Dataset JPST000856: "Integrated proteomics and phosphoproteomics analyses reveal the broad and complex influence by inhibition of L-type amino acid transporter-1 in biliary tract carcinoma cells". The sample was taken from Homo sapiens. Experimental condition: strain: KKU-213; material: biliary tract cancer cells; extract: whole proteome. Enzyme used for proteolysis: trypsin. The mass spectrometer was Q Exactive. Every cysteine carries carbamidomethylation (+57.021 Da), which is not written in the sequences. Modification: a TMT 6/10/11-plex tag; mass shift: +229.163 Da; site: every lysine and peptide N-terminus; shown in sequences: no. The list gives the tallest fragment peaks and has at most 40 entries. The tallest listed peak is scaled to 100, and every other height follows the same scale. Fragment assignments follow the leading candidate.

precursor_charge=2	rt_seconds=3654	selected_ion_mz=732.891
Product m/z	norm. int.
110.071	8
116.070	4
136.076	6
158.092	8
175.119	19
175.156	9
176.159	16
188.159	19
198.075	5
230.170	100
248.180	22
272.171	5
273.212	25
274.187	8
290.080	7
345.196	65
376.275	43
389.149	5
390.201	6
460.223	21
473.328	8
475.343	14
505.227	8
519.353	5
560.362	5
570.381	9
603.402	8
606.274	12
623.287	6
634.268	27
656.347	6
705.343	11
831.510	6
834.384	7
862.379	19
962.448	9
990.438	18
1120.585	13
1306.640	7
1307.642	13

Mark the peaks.
y1 +K (376.275), y2 +V (475.343), y3 +Q (603.402), y5 +VE (831.510), y7 +CE (1120.585), b1 +N[+0.9840] (345.196), b2 +C (505.227), b3 +E (634.268), b5 +VE (862.379), b6 +Q (990.438), a3 (606.274), a5 (834.384), a6 (962.448), internal-CEV (389.149), tag ion (230.170)

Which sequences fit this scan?
N[+0.9840]CEVEQVK, confident, 99%

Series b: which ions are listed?
b1, b2, b3, b5 and b6.